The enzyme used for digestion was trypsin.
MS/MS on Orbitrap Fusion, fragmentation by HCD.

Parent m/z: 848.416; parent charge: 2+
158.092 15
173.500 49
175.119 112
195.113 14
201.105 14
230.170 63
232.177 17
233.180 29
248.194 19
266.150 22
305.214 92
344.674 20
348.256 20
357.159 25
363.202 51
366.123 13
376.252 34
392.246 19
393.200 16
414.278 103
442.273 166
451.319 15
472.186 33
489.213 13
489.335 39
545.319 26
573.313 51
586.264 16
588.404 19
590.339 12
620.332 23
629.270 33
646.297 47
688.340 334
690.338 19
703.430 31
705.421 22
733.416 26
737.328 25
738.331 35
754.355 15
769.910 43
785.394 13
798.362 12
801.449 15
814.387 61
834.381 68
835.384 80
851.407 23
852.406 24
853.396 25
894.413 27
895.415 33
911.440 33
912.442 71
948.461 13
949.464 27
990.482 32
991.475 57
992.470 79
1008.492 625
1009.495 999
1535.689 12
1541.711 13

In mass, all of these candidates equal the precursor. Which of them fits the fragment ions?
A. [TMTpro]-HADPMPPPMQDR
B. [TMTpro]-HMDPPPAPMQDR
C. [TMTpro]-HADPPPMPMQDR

B.

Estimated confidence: near certain
Fragment assignments:
1008.492	y9+
688.340	b3+
442.273	b1+
175.119	y1+
414.278	a1+
305.214	intact tag
814.387	y7+
991.475	y9-NH3+
573.313	b2+
363.202	PPPA internal
646.297	y5+
911.440	y8+
629.270	y5-NH3+
472.186	PMQD internal
990.482	y9-H2O+
894.413	y8-NH3+
545.319	a2+
357.159	PMQ internal
266.150	PPA internal
158.092	y1-NH3+
195.113	PP internal
785.394	b4+